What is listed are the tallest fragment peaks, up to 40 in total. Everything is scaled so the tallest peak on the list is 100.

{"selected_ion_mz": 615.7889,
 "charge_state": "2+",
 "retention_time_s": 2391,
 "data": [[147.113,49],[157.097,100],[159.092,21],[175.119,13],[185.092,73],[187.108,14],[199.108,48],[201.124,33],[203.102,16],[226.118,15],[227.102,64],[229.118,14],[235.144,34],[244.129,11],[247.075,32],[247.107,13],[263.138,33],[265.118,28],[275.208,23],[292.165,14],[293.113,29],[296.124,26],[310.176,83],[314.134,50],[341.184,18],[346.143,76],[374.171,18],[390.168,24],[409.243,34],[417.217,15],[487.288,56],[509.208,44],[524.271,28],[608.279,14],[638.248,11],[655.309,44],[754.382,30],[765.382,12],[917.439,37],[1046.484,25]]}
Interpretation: SPEYVMDVYK
Chance of being right: 0.99
Formula: C56H83N11O18S; Error: -0.5 ppm; Intensity explained: 76%; Species: Madurella mycetomatis; Residues the ladder does not order: S1-P2
Marked peaks:
y(1) +K	147.113
y(2) +Y	310.176
y(3) +V	409.243
y(4) +D	524.271
y(5) +M	655.309
y(6) +V	754.382
y(7) +Y	917.439
y(8) +E	1046.484
b(2) +SP	185.092
b(3) +E	314.134
y(2)-H2O	292.165
b(3)-H2O	296.124
a(2)	157.097
int. PE-CO	199.108
int. PE	227.102
int. YV-CO	235.144
int. MD	247.075
int. YV	263.138
int. EY-CO	265.118
int. EY	293.113
int. VMD	346.143
int. PEY	390.168
int. YVMD	509.208

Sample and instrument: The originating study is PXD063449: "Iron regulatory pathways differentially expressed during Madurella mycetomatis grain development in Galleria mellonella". The sample analysed here came from Madurella mycetomatis. Experimental condition: strain: MM55; material: mycelia; treatment: iron limitation; time: 7 days; medium: iron-deplete yeast nitrogen base with glucose and glutamine, pH 6.5; extract: SDS lysate, FASP tryptic digest. Enzymatic digestion was performed using trypsin. Instrument: Q Exactive (fragmentation by HCD).